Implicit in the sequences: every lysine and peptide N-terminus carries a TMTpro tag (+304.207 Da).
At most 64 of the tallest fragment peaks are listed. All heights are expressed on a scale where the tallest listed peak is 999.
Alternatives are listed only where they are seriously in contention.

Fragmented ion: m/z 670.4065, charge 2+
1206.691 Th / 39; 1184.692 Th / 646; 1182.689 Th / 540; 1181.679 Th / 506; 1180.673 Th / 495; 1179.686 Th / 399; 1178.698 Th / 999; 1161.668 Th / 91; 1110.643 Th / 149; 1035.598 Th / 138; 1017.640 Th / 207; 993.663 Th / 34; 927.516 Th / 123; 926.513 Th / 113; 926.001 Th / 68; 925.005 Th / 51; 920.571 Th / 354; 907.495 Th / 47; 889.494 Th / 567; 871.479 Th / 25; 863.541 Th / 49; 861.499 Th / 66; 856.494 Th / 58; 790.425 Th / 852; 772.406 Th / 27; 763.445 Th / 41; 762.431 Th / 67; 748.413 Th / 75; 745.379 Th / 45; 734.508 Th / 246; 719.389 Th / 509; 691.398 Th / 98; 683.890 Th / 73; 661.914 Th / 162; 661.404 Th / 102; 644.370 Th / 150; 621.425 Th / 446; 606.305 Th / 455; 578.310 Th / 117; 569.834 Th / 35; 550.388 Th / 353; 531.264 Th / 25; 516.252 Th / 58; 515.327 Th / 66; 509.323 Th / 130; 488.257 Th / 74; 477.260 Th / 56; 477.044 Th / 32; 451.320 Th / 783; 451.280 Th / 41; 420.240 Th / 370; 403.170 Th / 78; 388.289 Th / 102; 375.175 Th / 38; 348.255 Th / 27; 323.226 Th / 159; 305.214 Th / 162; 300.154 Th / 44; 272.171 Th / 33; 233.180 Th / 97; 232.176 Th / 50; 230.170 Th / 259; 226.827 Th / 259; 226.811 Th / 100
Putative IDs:
#1 DGELAVK, secure
PTMs: only the fixed ones
Formula: C47[13C]14H104N10[15N]4O18
Calculated monoisotopic mass: 1338.8004 Da
Mass error: -1.5 ppm
Explained intensity: 45%
Bonds covered: 6 of 6
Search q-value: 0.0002
Source protein: Uncharacterized protein (Bd2391, Q6MKJ7)
Protein positions: 94-100
Organism: Bdellovibrio bacteriovorus
Neutral mass: 1338.798 Da
Order not shown by the fragments: none
Fragment ions: 300.15 internal GEL; 305.21 whole tag; 420.24 b1; 451.32 y1; 477.26 b2; 550.39 y2; 578.31 a3; 606.31 b3; 621.43 y3; 661.40 p-H2O^2; 691.40 a4; 719.39 b4; 734.51 y4; 762.43 a5; 790.43 b5; 861.50 a6; 871.48 b6-H2O; 889.49 b6; 920.57 y6

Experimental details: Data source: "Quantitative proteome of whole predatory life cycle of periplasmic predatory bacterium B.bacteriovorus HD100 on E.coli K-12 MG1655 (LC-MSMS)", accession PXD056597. Species sampled: Bdellovibrio bacteriovorus HD100. Recorded for this sample: strain: HD100 and K-12 MG1655; material: cell pellet; genotype: wild type; medium: Ca/HEPES buffer. Digestion was done with trypsin. MS used: Orbitrap Fusion Lumos.